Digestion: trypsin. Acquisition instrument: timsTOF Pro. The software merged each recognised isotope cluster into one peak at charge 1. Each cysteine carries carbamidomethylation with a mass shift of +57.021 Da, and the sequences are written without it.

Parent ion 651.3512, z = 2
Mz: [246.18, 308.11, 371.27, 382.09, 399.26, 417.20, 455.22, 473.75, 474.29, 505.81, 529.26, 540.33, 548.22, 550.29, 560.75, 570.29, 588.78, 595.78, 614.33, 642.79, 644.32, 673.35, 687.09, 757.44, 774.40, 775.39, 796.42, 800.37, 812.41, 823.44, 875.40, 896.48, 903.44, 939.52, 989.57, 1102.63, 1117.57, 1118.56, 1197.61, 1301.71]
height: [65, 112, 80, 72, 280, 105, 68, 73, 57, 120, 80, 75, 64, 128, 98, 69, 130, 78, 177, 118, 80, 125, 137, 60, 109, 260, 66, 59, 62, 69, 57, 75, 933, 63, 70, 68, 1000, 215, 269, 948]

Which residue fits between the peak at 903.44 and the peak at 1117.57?
For a gap of 214.13, the match is lysine (K) with hydroxyisobutyrylation, with residue mass 214.13.

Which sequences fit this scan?
ALK[+86.0368]EEGNDLVK, 90%

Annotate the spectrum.
246.18 = y2, 371.27 = a3, 399.26 = b3, 474.29 = y4, 774.40 = y7, 903.44 = y8, 1117.57 = y9